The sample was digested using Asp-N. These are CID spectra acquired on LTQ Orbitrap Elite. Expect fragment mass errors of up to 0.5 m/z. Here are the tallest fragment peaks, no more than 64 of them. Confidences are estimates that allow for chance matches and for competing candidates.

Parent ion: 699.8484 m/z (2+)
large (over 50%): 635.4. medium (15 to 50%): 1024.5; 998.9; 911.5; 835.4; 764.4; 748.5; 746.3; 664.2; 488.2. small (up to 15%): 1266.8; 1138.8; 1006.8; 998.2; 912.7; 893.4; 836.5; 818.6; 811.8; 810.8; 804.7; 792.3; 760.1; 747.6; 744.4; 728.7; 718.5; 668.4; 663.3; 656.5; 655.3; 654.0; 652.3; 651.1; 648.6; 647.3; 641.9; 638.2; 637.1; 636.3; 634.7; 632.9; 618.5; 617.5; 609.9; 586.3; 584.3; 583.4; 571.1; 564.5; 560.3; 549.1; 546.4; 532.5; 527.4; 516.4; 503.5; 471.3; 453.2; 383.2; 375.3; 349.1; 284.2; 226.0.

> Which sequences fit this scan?
DVSVYSLFLNQN
Confidence: confident, 99%

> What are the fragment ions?
284.2: b3-H2O | 375.3: y3 | 383.2: b4-H2O | 471.3: y4-NH3 | 488.2: y4 | 546.4: b5-H2O | 564.5: b5 | 618.5: y5-NH3 | 635.4: y5 | 636.3: y5 13C | 651.1: b6 | 746.3: b7-H2O | 748.5: y6 | 764.4: b7 | 818.6: y7-NH3 | 835.4: y7 | 836.5: y7 13C | 893.4: b8-H2O | 911.5: b8 | 912.7: b8 13C | 1024.5: b9 | 1138.8: b10 | 1266.8: b11

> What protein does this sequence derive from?
Multifunctional protein ura1 (ura1, Q09794), residues 1708 to 1719.

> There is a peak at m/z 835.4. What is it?
At m/z 835.4: y7, corresponding to the last 7 residues (SLFLNQN), charge 1+.